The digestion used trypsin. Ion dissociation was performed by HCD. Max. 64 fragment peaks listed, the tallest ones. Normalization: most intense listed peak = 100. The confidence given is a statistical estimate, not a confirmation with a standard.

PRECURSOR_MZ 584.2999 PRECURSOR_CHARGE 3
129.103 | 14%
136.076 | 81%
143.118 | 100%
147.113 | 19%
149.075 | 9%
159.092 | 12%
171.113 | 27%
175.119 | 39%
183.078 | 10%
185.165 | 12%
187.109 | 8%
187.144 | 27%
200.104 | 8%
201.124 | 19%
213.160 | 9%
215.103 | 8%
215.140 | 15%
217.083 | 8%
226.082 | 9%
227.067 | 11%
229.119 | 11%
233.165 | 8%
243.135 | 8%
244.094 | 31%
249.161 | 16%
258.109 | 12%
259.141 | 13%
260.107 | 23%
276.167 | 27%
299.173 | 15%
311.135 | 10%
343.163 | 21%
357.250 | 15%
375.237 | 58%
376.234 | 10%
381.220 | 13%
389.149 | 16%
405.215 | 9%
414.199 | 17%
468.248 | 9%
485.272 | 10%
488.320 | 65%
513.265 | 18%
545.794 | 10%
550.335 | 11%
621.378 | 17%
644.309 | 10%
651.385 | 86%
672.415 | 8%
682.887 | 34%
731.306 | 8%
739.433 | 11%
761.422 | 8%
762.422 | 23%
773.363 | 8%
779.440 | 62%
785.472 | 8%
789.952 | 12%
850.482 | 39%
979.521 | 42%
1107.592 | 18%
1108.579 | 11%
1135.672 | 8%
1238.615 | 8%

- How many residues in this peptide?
  Its length is 15 residues.

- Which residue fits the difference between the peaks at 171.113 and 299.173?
  The gap is 128.060, which matches glutamine (Q), residue mass 128.059.

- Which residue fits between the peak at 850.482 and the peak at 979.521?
  The match is glutamate (E): gap 129.039, residue mass 129.043.

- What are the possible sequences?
  #1 GIQDVMQEAQYLVTR (prob. 99%)

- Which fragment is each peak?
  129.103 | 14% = none
136.076 | 81% = immonium Y
143.118 | 100% = a2
147.113 | 19% = none
149.075 | 9% = none
159.092 | 12% = none
171.113 | 27% = b2
175.119 | 39% = y1
183.078 | 10% = none
185.165 | 12% = int LV-CO
187.109 | 8% = int DV-CO
187.144 | 27% = none
200.104 | 8% = int AQ
201.124 | 19% = int VT
213.160 | 9% = int LV
215.103 | 8% = int DV
215.140 | 15% = none
217.083 | 8% = none
226.082 | 9% = none
227.067 | 11% = none
229.119 | 11% = none
233.165 | 8% = none
243.135 | 8% = none
244.094 | 31% = int QD
249.161 | 16% = none
258.109 | 12% = int QE
259.141 | 13% = y2-NH3
260.107 | 23% = int MQ
276.167 | 27% = y2
299.173 | 15% = b3
311.135 | 10% = none
343.163 | 21% = int QDV
357.250 | 15% = none
375.237 | 58% = y3
376.234 | 10% = none
381.220 | 13% = y6-H2O++
389.149 | 16% = int MQE
405.215 | 9% = int QYL
414.199 | 17% = b4
468.248 | 9% = none
485.272 | 10% = a5
488.320 | 65% = y4
513.265 | 18% = b5
545.794 | 10% = none
550.335 | 11% = none
621.378 | 17% = none
644.309 | 10% = b6
651.385 | 86% = y5
672.415 | 8% = none
682.887 | 34% = none
731.306 | 8% = none
739.433 | 11% = none
761.422 | 8% = y6-H2O
762.422 | 23% = y6-NH3
773.363 | 8% = none
779.440 | 62% = y6
785.472 | 8% = none
789.952 | 12% = none
850.482 | 39% = y7
979.521 | 42% = y8
1107.592 | 18% = y9
1108.579 | 11% = none
1135.672 | 8% = none
1238.615 | 8% = y10

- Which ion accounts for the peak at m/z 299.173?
  The identity of the m/z 299.173 peak is b3: the first 3 residues (GIQ), charge 1+.

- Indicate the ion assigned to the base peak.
  The ion at m/z 143.118 is a2, corresponding to the first 2 residues (GI), charge 1+, minus CO.

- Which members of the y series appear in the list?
  y1, y2, y3, y4, y5, y6, y7, y8, y9 and y10.

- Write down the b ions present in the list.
  b2, b3, b4, b5 and b6.